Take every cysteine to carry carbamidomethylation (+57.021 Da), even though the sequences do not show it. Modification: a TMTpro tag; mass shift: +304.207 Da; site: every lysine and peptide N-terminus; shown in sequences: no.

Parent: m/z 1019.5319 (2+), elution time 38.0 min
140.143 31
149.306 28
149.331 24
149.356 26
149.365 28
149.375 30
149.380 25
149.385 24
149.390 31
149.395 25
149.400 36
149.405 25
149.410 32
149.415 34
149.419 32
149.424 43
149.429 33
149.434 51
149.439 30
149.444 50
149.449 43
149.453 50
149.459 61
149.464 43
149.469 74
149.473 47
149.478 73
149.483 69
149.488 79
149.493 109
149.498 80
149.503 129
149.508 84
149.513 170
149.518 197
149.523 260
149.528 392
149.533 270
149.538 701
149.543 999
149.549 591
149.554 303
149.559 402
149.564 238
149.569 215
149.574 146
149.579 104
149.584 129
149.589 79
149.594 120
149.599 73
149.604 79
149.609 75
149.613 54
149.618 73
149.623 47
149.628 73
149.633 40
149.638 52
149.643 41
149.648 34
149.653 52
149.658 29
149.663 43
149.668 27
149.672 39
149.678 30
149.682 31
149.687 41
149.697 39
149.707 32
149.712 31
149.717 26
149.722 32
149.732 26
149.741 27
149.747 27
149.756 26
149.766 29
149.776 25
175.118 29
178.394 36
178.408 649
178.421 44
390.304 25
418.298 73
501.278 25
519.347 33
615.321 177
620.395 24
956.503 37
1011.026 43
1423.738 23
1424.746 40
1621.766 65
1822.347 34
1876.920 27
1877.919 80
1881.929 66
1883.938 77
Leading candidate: LTTLCNTSLDNPTQR, probability 0.35
Assigned peaks:
| m/z | ion |
|---|---|
| 175.118 | y_1 |
| 501.278 | y_4 |
| 615.321 | y_5 |
| 418.298 | b_1 |
| 519.347 | b_2 |
| 620.395 | b_3 |
| 1423.738 | b_10 |
| 390.304 | a_1 |
| 1011.026 | p-NH3 2+ |
| 1424.746 | b_10 iso1 |

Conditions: The biological material was derived from Homo sapiens. The sample: strain: HCT116; material: cell lysate; extract: soluble fraction after 48-58 °C heat gradient; multiplexed treatments: water control, O-acetyl-ADP-ribose, ADP-ribose, nicotinamide, NAD, AMP (1 mM each). The proteins underwent trypsin digestion. How were the spectra acquired? On Orbitrap Fusion Lumos, using HCD.